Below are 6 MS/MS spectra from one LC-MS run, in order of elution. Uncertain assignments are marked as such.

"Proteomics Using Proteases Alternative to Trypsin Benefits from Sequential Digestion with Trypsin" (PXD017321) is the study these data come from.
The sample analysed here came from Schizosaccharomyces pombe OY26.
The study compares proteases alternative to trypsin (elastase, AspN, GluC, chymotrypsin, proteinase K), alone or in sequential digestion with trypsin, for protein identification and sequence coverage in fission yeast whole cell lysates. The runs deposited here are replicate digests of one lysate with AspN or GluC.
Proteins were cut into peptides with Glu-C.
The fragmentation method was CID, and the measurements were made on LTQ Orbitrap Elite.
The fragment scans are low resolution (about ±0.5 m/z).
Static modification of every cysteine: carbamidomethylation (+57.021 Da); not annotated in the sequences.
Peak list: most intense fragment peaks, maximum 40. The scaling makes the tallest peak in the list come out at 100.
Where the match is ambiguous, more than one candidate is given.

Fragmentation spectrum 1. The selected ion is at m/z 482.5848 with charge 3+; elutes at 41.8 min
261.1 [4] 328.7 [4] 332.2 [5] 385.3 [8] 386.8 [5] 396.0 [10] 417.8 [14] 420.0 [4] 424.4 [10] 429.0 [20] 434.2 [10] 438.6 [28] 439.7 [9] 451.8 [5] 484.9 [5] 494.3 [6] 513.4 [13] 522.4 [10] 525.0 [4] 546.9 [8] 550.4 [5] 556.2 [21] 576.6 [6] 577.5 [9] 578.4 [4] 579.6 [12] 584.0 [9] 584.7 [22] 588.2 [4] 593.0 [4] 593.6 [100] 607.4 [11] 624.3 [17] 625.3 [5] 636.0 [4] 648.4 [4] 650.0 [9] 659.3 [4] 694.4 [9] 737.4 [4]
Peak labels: 593.6 b10++, 624.3 y5, 607.4 b5, 396.0 b10+++, 694.4 b6, 650.0 b11++, 494.3 b4, 625.3 y5 13C, 525.0 b9++, 261.1 y2
Match: RYSSISKPEHLE
Confidence: 99%
Lower-ranked matches: none found
Cleavages seen: 7 of 11
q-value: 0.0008
Residues whose order the peaks leave open: R1-S4, P8-E9

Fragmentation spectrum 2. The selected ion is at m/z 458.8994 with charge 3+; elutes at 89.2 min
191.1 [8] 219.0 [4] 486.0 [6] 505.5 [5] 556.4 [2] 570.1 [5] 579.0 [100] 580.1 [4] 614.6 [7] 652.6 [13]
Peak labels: 579.0 y8++, 652.6 y9++, 191.1 a2, 614.6 b9++, 486.0 y7++, 219.0 b2
Match: AFWYRKLFDE
Confidence: 99%
Lower-ranked matches: none found
Cleavages seen: 4 of 9
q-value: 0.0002
Residues whose order the peaks leave open: Y4-D9

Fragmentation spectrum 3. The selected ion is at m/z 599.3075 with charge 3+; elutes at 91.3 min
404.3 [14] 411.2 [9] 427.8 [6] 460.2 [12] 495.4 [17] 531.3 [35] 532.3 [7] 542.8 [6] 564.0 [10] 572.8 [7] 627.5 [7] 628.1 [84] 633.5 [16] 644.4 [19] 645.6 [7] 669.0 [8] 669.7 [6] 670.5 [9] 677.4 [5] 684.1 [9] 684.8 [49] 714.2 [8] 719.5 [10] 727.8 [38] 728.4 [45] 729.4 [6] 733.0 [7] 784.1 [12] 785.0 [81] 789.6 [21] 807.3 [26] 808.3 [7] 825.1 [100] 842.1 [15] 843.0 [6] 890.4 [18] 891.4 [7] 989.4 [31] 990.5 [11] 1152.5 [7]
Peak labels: 825.1 b15++, 531.3 y5, 989.4 b9, 807.3 y7, 789.6 b14++, 644.4 y6, 890.4 b8, 495.4 b9++, 633.5 b11++, 404.3 y7++, 460.2 y4, 990.5 b9 13C, 669.0 b12++, 532.3 y5 13C, 891.4 b8 13C, 645.6 y6 13C, 808.3 y7 13C, 1152.5 b10
Match: [Acetyl]-STTSREDAVYLAKLAE
Confidence: 99%
Lower-ranked matches: none found
Cleavages seen: 7 of 15
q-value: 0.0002
Residues whose order the peaks leave open: S1-A8, K13-L14

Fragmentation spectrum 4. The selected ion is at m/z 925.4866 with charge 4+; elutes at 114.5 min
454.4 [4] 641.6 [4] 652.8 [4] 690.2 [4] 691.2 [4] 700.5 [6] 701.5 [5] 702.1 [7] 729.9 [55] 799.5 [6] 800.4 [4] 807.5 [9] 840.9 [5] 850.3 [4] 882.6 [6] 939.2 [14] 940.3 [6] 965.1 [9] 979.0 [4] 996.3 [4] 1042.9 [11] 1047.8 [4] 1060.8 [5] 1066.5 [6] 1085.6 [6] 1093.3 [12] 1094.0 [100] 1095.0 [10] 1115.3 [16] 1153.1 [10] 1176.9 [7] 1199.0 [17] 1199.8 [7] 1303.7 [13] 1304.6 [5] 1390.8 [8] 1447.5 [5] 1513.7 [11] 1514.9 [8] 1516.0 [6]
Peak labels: 1094.0 y20++, 1199.0 y22++, 1115.3 y31+++, 939.2 y17++, 1303.7 b13, 1513.7 b15, 1153.1 y32+++, 807.5 y7, 965.1 b28+++, 799.5 y22+++, 1060.8 b21++, 1304.6 b13 13C
Match: TAAIFAGVDVTKEPIPVLPTVHYNMGGIPTRFTGE
Confidence: 90%
Lower-ranked matches: none found
Cleavages seen: 7 of 34
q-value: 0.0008
Residues whose order the peaks leave open: T1-A3, F5-E13, P14-I15, P16-L18, P19-V21, H22-I28, P29-E35

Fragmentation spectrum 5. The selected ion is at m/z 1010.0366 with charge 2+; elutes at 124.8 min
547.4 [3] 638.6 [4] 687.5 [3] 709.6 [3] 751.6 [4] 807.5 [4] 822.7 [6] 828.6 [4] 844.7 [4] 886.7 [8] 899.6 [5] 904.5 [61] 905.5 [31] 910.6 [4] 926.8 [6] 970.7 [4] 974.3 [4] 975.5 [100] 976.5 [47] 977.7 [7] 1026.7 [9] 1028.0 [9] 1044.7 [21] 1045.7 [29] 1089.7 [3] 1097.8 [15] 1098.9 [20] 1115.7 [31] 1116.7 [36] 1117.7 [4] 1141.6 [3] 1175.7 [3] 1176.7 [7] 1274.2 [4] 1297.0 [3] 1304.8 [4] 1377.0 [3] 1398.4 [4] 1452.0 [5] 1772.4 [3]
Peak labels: 975.5 y9, 904.5 y8, 976.5 y9 13C, 1115.7 b10, 905.5 y8 13C, 1044.7 b9, 1098.9 b10-NH3, 1097.8 b10-H2O, 1026.7 b9-H2O, 844.7 b7, 807.5 y7, 1175.7 y11
Match: LTQLLFQSIAPDTTQITE
Confidence: 60%
Lower-ranked matches: none found

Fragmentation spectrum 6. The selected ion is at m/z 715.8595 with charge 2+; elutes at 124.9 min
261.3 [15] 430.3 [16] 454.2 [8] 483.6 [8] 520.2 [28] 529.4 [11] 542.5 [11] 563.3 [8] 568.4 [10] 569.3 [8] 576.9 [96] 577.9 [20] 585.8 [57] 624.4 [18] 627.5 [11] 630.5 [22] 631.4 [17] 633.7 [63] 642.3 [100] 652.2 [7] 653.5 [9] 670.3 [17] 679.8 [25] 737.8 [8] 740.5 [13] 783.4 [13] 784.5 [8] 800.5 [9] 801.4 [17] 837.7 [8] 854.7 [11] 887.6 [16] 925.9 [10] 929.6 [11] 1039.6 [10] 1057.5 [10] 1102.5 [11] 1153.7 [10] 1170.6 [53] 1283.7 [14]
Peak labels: 1170.6 b11, 630.5 y5, 670.3 b7-H2O, 801.4 b8, 887.6 y8, 430.3 b4, 261.3 y2, 1283.7 b12, 783.4 b8-H2O, 929.6 b9, 1057.5 b10, 1039.6 b10-H2O, 1153.7 b11-NH3, 800.5 y7, 784.5 b8-H2O 13C
Match: [Acetyl]-SAQTNSGIQQLLE
Confidence: 99%
Lower-ranked matches: none found
Cleavages seen: 8 of 12
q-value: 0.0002
Residues whose order the peaks leave open: S1-T4, G7-I8